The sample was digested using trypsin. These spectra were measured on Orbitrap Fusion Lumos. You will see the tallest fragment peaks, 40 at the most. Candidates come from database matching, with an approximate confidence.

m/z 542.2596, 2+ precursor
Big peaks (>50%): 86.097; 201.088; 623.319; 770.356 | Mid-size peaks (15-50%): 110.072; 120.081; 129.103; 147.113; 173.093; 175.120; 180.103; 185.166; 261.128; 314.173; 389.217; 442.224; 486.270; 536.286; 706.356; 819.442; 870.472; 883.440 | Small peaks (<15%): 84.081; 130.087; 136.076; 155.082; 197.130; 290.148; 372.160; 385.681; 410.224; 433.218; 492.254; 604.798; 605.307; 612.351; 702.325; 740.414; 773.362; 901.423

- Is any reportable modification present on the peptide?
  Yes, it bears oxidation on M4.

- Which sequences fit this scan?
  * AELM(ox)SFVDR [secure, 99%]

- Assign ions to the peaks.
  175.120 -> y1 | 290.148 -> y2 | 389.217 -> y3 | 536.286 -> y4 | 623.319 -> y5 | 770.356 -> y6 | 385.681 -> y6++ | 883.440 -> y7 | 442.224 -> y7++ | 201.088 -> b2 | 314.173 -> b3 | 605.307 -> y5-H2O | 706.356 -> y6-CH4SO | 819.442 -> y7-CH4SO | 410.224 -> y7-CH4SO++ | 433.218 -> y7-H2O++ | 173.093 -> a2 | 261.128 -> LM(ox) internal | 86.097 -> imm(L/I) | 120.081 -> imm(F)

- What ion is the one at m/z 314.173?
  Peak m/z 314.173 -> b3: the first 3 residues (AEL), charge 1+.